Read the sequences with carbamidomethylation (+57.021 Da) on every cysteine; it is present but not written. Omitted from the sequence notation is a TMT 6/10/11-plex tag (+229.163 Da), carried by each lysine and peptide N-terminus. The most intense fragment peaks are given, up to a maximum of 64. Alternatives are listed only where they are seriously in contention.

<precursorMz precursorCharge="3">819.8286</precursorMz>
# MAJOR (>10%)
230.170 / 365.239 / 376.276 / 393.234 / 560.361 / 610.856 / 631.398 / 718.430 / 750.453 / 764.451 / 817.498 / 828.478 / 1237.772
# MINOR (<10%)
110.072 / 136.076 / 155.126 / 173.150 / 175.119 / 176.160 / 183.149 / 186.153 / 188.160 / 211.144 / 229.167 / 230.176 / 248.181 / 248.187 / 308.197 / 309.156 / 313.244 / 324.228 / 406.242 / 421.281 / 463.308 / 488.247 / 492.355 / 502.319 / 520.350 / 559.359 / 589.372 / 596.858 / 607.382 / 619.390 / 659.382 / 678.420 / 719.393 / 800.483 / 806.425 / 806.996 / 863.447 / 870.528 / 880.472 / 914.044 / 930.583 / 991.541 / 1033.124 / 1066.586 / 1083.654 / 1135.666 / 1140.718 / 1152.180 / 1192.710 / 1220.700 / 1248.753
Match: YPTQSGKPPLLVSAPSK 99%
Modified residues: only the fixed ones
Calculated monoisotopic mass: 2456.4611 Da
Protein: ATP-dependent RNA helicase DDX24 (DDX24, Q9GZR7)
Annotated peaks: 136.08 (immonium Y), 183.15 (int PL-CO), 211.14 (int PL), 230.17 (tag ion), 308.20 (int PPL), 324.23 (int PLL), 365.24 (a1+), 376.28 (y1+), 393.23 (b1+), 421.28 (int PPLL), 463.31 (y2+), 502.32 (int SGK), 520.35 (int PPLLV), 560.36 (y3+), 607.38 (int PPLLVS), 610.86 (b7++), 619.39 (y10++), 631.40 (y4+), 659.38 (b8++), 718.43 (y5+), 719.39 (b4+), 764.45 (b10++), 806.43 (b5+), 817.50 (y6+), 828.48 (int PTQSGK), 863.45 (b6+), 870.53 (b12++), 914.04 (b13++), 930.58 (y7+), 1033.12 (y16++), 1140.72 (y9+), 1192.71 (a7+), 1220.70 (b7+), 1237.77 (y10+)

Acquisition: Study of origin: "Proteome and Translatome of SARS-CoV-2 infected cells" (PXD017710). The sample comes from Homo sapiens. Experimental condition: run type: fraction series; material: cells; fraction: 8. Protein cleavage by trypsin. Run on Q Exactive HF, fragmented with HCD.